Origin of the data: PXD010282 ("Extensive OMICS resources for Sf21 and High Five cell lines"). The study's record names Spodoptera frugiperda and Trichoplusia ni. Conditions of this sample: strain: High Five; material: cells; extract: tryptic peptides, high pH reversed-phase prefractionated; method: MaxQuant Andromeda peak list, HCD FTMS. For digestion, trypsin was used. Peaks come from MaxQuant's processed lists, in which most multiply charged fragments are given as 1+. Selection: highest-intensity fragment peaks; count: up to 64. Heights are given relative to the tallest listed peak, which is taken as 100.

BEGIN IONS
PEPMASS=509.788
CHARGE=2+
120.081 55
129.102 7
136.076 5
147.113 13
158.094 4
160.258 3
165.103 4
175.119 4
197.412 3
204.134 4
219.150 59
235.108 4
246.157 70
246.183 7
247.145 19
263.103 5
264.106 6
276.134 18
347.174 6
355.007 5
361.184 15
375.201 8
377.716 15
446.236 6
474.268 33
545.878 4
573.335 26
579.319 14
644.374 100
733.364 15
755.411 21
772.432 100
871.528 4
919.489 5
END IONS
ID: VFQAVIDAR (high)
Matched intensity: 84%
Bond coverage: 7 of 8
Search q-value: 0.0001
Annotated peaks: 175.119 y1, 246.157 y2, 361.184 y3, 474.268 y4, 573.335 y5, 644.374 y6, 772.432 y7, 247.145 b2, 375.201 b3, 446.236 b4, 158.094 y1-NH3, 377.716 y7-H2O^2, 755.411 b7-H2O, 219.150 a2, 276.134 internal FQ, 347.174 internal FQA, 120.081 imm. F